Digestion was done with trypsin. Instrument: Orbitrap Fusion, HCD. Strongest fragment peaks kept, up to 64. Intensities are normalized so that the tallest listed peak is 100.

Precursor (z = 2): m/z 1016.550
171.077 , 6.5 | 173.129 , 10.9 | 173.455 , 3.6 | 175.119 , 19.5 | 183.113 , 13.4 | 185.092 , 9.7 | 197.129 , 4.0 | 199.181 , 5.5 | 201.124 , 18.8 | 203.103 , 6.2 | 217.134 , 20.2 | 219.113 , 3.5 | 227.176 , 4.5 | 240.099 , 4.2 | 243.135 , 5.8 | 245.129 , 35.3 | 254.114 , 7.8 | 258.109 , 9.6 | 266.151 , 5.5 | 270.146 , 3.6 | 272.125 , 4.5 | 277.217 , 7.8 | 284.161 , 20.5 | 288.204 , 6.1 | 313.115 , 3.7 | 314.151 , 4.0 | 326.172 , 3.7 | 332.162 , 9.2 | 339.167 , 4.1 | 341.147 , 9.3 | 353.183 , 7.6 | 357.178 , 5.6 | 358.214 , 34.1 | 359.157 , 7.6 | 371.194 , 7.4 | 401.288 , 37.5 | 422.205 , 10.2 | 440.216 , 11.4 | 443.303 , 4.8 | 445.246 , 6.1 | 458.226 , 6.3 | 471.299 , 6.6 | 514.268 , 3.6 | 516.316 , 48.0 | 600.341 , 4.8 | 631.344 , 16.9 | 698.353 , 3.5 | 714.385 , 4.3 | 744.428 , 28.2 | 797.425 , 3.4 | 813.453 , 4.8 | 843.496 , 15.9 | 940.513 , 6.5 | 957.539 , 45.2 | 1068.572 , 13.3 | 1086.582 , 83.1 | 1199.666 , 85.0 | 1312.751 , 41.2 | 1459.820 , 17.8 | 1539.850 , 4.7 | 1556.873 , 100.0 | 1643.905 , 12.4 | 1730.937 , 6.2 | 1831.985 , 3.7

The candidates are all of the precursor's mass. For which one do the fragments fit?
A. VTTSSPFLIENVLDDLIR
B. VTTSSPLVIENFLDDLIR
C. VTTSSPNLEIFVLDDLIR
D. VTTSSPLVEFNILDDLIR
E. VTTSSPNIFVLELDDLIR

Option A.

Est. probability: 99%
Fragment ions:
| m/z | ion |
|---|---|
| 173.129 | a2 |
| 175.119 | y1 |
| 183.113 | b2-18 |
| 185.092 | internal SP |
| 199.181 | internal LI-28 |
| 201.124 | b2 |
| 203.103 | internal TT |
| 217.134 | internal PF-28 |
| 227.176 | internal LI |
| 243.135 | internal IE |
| 245.129 | internal PF |
| 254.114 | internal SSP-18 |
| 272.125 | internal SSP |
| 284.161 | b3-18 |
| 288.204 | y2 |
| 314.151 | internal SPF-18 |
| 332.162 | internal SPF |
| 339.167 | internal IEN-18 |
| 357.178 | internal IEN |
| 358.214 | internal PFL |
| 371.194 | b4-18 |
| 401.288 | y3 |
| 445.246 | internal SPFL |
| 458.226 | b5-18 |
| 471.299 | internal PFLI |
| 516.316 | y4 |
| 600.341 | y10^2+ |
| 631.344 | y5 |
| 714.385 | internal PFLIEN |
| 744.428 | y6 |
| 813.453 | y14-18^2+ |
| 843.496 | y7 |
| 940.513 | y8-17 |
| 957.539 | y8 |
| 1068.572 | y9-18 |
| 1086.582 | y9 |
| 1199.666 | y10 |
| 1312.751 | y11 |
| 1459.820 | y12 |
| 1539.850 | y13-17 |
| 1556.873 | y13 |
| 1643.905 | y14 |
| 1730.937 | y15 |
| 1831.985 | y16 |